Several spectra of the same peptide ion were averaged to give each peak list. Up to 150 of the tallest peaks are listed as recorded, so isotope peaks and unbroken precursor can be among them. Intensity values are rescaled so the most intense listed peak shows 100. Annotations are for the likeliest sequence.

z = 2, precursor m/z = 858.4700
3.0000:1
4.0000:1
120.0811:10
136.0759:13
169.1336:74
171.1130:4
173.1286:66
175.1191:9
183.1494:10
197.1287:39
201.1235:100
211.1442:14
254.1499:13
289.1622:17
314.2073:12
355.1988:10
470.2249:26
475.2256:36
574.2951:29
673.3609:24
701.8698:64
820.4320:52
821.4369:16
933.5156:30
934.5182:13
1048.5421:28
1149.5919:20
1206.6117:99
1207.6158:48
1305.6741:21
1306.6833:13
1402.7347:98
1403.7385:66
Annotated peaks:
y1+ +R	175.1191
y2+ +N	289.1622
y4+ +GE	475.2256
y5+ +V	574.2951
y6+ +V	673.3609
y7+ +F	820.4320
y8+ +I	933.5156
y9+ +D	1048.5421
y10+ +T	1149.5919
y11+ +G	1206.6117
y12+ +V	1305.6741
y13+ +P	1402.7347
y13++	701.8698
b2+ +SL	201.1235
b3+ +L	314.2073
a2+	173.1286
internal PV-CO	169.1336
internal LP-CO	183.1494
internal PV	197.1287
internal LP	211.1442
internal PVG	254.1499
internal PVGT	355.1988
internal PVGTD	470.2249
imm F	120.0811
y7+ M+1	821.4369
y8+ M+1	934.5182
y11+ M+1	1207.6158
y12+ M+1	1306.6833
y13+ M+1	1403.7385
Best candidate: SLLPVGTDIFVVGENR
Match probability: 0.99
PTMs: none | Molecular formula: C77H126N20O24 | Calculated mass: 1714.9254 Da | Explained intensity: 98% | Bonds covered: 13 of 15 | From protein: Ribosomal RNA small subunit methyltransferase C (rsmC, P39406) | Taxon: Escherichia coli | Order taken from the database: S1-L2, G13-E14

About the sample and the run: The specimen is from Escherichia coli. Ions fragmented via HCD.